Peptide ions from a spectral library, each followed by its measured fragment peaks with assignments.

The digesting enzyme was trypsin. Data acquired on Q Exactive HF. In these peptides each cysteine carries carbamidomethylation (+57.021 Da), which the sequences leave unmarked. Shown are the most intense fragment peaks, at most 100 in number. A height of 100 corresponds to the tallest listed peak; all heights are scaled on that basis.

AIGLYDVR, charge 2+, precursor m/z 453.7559
72.082 = 4 [imm V]
85.011 = 4
86.097 = 69 [imm L/I]
118.999 = 3
120.081 = 4
132.978 = 3
134.993 = 14
143.118 = 8 [int(IG-CO)]
150.971 = 3
155.961 = 5
157.134 = 100 [a2+]
159.113 = 3
160.044 = 4
171.112 = 5 [int(IG)]
175.119 = 12 [y1+]
178.053 = 9
185.129 = 23 [b2+]
210.025 = 32
215.976 = 5
223.987 = 28
241.997 = 83
242.150 = 15 [b3+]
274.187 = 56 [y2+]
302.697 = 3
364.733 = 3
552.278 = 10 [y4+]
722.384 = 42 [y6+]
Posterior probability: 0.98

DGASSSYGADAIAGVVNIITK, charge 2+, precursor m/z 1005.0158
138.055 = 9
147.112 = 10 [y1+]
173.055 = 10 [b2+]
215.116 = 42
244.092 = 38 [b3+]
248.160 = 35 [y2+]
296.303 = 9
331.123 = 30 [b4+]
361.245 = 30 [y3+]
362.131 = 10
400.146 = 10 [b5-H2O+]
407.159 = 11 [int(YGAD)]
474.327 = 14 [y4+]
547.215 = 10
554.323 = 12
588.371 = 40 [y5+]
632.237 = 13
687.436 = 43 [y6+]
843.525 = 58 [y8+]
914.568 = 100 [y9+]
1027.654 = 41 [y10+]
1098.690 = 35 [y11+]
1213.715 = 42 [y12+]
1341.775 = 87 [y14+]
1399.689 = 10
1504.839 = 13 [y15+]
1505.838 = 13 [y15+ iso1]
1591.840 = 13 [y16+]
Posterior probability: 0.99

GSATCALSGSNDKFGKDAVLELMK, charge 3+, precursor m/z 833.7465
173.093 = 8 [int(AT)]
198.087 = 38 [b3-H2O+]
204.080 = 8 [int(CA-CO)]
215.139 = 3
216.097 = 11 [b3+]
218.058 = 3
224.101 = 3
227.047 = 3
232.075 = 18 [int(CA)]
242.113 = 16
254.113 = 3
262.086 = 17 [int(TC)]
271.140 = 5
272.124 = 10
278.153 = 24 [y2+]
299.134 = 20 [b4-H2O+]
315.111 = 4 [int(ATC-H2O)]
316.162 = 5
317.145 = 22 [b4+]
333.121 = 22 [int(ATC)]
334.172 = 3
345.160 = 11 [int(CAL)]
356.214 = 3
376.128 = 3
391.238 = 23 [y3+]
404.158 = 5 [int(ATCA)]
439.192 = 4
441.154 = 5
449.181 = 3 [a5+]
459.164 = 13 [b5-H2O+]
461.162 = 9
467.177 = 3
477.173 = 4 [b5+]
512.191 = 4
520.284 = 19 [y4+]
528.261 = 3
530.201 = 15 [b6-H2O+]
548.210 = 5 [b6+]
589.254 = 4
615.287 = 3
625.846 = 4 [y11++]
633.361 = 15 [y5+]
643.283 = 11 [b7-H2O+]
661.298 = 3 [b7+]
689.889 = 12 [y12++]
724.841 = 3
728.362 = 4
728.701 = 9
730.316 = 3 [b8-H2O+]
732.431 = 4 [y6+]
736.326 = 4
747.894 = 4
762.381 = 5
780.049 = 4
781.394 = 5
786.396 = 3
803.471 = 20 [y7+]
804.449 = 8
822.063 = 4
827.739 = 4 [p-H2O+++]
837.941 = 4
847.937 = 9 [y15++]
849.407 = 5
873.450 = 4
876.450 = 40 [y16++]
902.431 = 4
910.953 = 5 [y17-H2O++]
911.457 = 11 [y17-NH3++]
912.447 = 3
918.486 = 17 [y8+]
919.971 = 100 [y17++]
921.450 = 12
967.498 = 9 [y18-H2O++]
976.511 = 51 [y18++]
1003.019 = 10 [y19-H2O++]
1012.030 = 56 [y19++]
1083.539 = 10 [y20-NH3++]
1092.042 = 48 [y20++]
1103.619 = 30 [y10+]
1104.608 = 16
1134.573 = 3
1142.574 = 21 [y21++]
1149.545 = 3
1178.074 = 9 [y22++]
1250.692 = 23 [y11+]
1251.676 = 12
1319.650 = 6
1378.767 = 10 [y12+]
1448.681 = 4
1450.669 = 3
1561.769 = 10
Posterior probability: 0.99

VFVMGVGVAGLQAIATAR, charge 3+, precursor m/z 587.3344
129.103 = 55
130.086 = 17
141.066 = 15
147.112 = 18
159.077 = 56
175.119 = 23 [y1+]
187.071 = 50
216.517 = 21
219.149 = 48 [a2+]
247.144 = 67 [b2+]
347.204 = 19 [y3+]
356.709 = 19 [y7-H2O++]
395.229 = 17
418.240 = 56 [y4+]
531.326 = 62 [y5+]
542.293 = 15
602.366 = 100 [y6+]
603.360 = 18
728.370 = 26
730.412 = 60 [y7+]
731.430 = 17
857.417 = 26
900.529 = 27 [y9+]
971.561 = 49 [y10+]
Posterior probability: 0.99